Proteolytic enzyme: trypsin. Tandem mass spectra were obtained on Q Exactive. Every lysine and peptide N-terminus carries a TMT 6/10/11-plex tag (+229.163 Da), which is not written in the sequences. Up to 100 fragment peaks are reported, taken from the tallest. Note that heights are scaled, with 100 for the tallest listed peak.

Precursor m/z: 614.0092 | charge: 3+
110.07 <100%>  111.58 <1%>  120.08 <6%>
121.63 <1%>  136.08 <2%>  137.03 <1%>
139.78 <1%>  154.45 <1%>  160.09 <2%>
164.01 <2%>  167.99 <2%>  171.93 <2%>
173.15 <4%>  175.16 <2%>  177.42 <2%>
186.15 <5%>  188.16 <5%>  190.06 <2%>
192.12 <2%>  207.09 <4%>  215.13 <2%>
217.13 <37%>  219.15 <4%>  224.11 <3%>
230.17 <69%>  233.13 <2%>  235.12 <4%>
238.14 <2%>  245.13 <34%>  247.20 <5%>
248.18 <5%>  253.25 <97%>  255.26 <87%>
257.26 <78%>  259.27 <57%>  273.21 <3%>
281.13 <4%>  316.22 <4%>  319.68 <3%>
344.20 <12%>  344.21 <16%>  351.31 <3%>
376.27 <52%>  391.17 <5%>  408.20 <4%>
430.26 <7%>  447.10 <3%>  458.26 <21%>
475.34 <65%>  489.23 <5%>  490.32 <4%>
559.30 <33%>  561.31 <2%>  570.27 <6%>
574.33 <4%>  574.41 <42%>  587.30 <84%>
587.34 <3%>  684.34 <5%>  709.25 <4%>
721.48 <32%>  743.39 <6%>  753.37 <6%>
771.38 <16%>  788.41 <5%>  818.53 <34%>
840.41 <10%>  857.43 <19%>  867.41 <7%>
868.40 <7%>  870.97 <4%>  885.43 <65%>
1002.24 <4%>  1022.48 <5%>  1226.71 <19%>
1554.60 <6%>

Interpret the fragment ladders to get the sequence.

With m/z 614.0092 and charge 3+, the precursor has a neutral mass of 1839.006 Da.

Stepping through the y ions from the C-terminus, beginning from water plus a proton (19.018):
y1 376.27: +357.25 = K(+229.16)
y2 475.34: +99.07 = V
y3 574.41: +99.07 = V
y4 721.48: +147.07 = F
y5 818.53: +97.05 = P
MH+ - last y ion: 1021.48 = an unassigned stretch

The b series is read from the N-terminus and starts from a proton (1.007):
b1 344.21: +343.20 = N with the terminal +229.16
b2 458.26: +114.05 = N
b3 587.30: +129.04 = E
b5 771.38: +184.08 = a gap (could be P + S, in either order)
b6 885.43: +114.05 = N
b7 1022.48: +137.05 = H

So far the sequence reads NNE<184.08>NHPFVVK, with masses in place of the unread parts.

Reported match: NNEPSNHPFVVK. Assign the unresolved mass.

184.08 Da is PS, whose residues add up to 184.085.
The whole peptide comes to 1839.004 Da, against 1839.006 measured.

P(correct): 99%
Ions assigned: 110.07: imm H, 120.08: imm F, 217.13: int. PF-CO, 230.17: whole tag, 235.12: int. HP, 245.13: int. PF, 316.22: a1, 344.20: int. PFV, 344.21: b1, 376.27: y1, 430.26: a2, 458.26: b2, 475.34: y2, 559.30: a3, 570.27: b3-NH3, 574.41: y3, 587.30: b3, 721.48: y4, 743.39: a5, 753.37: b5-H2O, 771.38: b5, 818.53: y5, 857.43: a6, 867.41: b6-H2O, 868.40: b6-NH3, 885.43: b6, 1022.48: b7